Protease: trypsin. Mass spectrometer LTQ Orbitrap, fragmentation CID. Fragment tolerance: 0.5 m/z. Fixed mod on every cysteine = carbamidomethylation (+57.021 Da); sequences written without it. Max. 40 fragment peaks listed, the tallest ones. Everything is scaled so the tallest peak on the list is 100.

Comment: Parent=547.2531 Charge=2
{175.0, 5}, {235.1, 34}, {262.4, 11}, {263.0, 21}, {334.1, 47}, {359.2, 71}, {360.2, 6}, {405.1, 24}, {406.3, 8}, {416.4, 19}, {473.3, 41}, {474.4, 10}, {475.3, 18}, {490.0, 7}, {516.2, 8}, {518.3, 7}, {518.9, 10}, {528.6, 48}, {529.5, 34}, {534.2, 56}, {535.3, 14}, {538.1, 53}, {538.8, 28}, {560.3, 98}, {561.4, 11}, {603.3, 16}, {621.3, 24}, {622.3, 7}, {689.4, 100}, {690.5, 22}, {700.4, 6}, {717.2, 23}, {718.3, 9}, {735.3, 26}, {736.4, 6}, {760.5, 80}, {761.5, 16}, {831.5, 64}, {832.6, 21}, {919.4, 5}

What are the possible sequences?
DFAAESNPSR
Confidence: 0.99
Other candidates: -

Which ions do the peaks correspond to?
175.0 = y1, 235.1 = a2, 263.0 = b2, 334.1 = b3, 359.2 = y3, 360.2 = y3 M+1, 405.1 = b4, 416.4 = y8++, 473.3 = y4, 474.4 = y4 M+1, 490.0 = y9++, 516.2 = b5-H2O, 534.2 = b5, 535.3 = b5 M+1, 538.1 = precursor-H2O++, 560.3 = y5, 561.4 = y5 M+1, 603.3 = b6-H2O, 621.3 = b6, 622.3 = b6 M+1, 689.4 = y6, 690.5 = y6 M+1, 717.2 = b7-H2O, 718.3 = b7-H2O M+1, 735.3 = b7, 736.4 = b7 M+1, 760.5 = y7, 761.5 = y7 M+1, 831.5 = y8, 832.6 = y8 M+1, 919.4 = b9

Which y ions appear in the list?
y1, y3, y4, y5, y6, y7, y8 and y9.